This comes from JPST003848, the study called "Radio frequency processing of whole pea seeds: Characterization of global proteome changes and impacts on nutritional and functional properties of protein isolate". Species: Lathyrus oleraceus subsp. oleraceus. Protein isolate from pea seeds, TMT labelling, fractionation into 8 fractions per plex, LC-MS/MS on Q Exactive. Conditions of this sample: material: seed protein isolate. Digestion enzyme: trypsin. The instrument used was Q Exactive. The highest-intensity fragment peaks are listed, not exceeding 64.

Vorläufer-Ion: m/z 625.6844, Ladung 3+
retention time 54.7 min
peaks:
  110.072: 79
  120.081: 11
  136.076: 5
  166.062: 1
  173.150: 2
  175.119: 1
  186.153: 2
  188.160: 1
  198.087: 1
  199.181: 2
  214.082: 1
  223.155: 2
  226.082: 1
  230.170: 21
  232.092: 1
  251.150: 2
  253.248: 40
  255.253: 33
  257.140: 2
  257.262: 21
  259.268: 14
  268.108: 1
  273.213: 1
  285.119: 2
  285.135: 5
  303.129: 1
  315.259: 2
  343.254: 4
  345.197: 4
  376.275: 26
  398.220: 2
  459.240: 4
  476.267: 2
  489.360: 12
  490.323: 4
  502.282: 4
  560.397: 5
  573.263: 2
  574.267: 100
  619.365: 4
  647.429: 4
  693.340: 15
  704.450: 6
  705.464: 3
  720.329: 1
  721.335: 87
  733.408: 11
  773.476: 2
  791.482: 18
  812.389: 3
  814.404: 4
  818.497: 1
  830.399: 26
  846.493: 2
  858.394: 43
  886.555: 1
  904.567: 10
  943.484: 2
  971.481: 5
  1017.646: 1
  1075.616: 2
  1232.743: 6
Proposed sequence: [+229.1629]-DNDFHLLSGSAIK[+229.1629]
Match confidence: high
Alternative assignments: n/a
Explained intensity: 73% | Cleavages seen: 12 of 12 | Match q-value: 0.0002 | Protein match: Serpin domain-containing protein (KIW84_051541, A0A9D4WMC9) | Organism: Pisum sativum | Observed mass: 1874.031 Da | Order not fixed by the main ion series: none
Assigned peaks:
110.072	imm. H
120.081	imm. F
214.082	int. SGS-H2O
223.155	int. HL-CO
230.170	cleaved tag
232.092	int. SGS
251.150	int. HL
257.140	int. FH-CO
285.135	int. FH
303.129	int. SGSA
345.197	b1
376.275	y1
398.220	int. FHL
459.240	b2
489.360	y2
560.397	y3
574.267	b3
647.429	y4
693.340	a4
704.450	y5
721.335	b4
773.476	y6-H2O
791.482	y6
830.399	a5
858.394	b5
886.555	y7-H2O
904.567	y7
943.484	a6
971.481	b6
1017.646	y8